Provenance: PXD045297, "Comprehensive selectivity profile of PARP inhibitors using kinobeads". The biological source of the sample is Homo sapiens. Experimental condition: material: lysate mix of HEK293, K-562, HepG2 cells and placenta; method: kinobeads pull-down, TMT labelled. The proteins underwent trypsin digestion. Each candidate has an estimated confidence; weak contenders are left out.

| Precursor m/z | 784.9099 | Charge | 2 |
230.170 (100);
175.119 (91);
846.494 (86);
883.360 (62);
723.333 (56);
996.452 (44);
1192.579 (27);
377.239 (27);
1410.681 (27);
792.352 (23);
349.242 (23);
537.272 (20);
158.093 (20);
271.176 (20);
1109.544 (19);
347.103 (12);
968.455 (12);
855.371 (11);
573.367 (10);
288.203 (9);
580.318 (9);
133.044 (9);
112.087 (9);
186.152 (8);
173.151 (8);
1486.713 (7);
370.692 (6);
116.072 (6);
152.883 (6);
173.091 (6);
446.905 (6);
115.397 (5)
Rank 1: [TMT6plex]-FC[Carbamidomethyl]ADC[Carbamidomethyl]IITALR, probability 0.99
Elemental formula: C65[13C]4H114N17[15N]O19S2; Error: -0.1 ppm; Intensity explained: 87%; Protein match: E3 ubiquitin-protein ligase RING2 (RNF2, Q99496); Neutral mass: 1567.805 Da; Residues the ladder does not order: A3-D4, T8-A9
Ion assignments:
230.170 (100) intact tag;
175.119 (91) y1;
846.494 (86) y7;
883.360 (62) b5;
723.333 (56) b4;
996.452 (44) b6;
1192.579 (27) y10;
377.239 (27) b1;
1410.681 (27) unassigned;
792.352 (23) unassigned;
349.242 (23) a1;
537.272 (20) b2;
158.093 (20) y1-NH3;
271.176 (20) y2-NH3;
1109.544 (19) b7;
347.103 (12) int. C[Carbamidomethyl]AD;
968.455 (12) a6;
855.371 (11) a5;
573.367 (10) y5;
288.203 (9) y2;
580.318 (9) a3;
133.044 (9) immonium C(cam);
112.087 (9) immonium R-NH3;
186.152 (8) unassigned;
173.151 (8) unassigned;
1486.713 (7) unassigned;
370.692 (6) unassigned;
116.072 (6) unassigned;
152.883 (6) unassigned;
173.091 (6) int. TA;
446.905 (6) unassigned;
115.397 (5) unassigned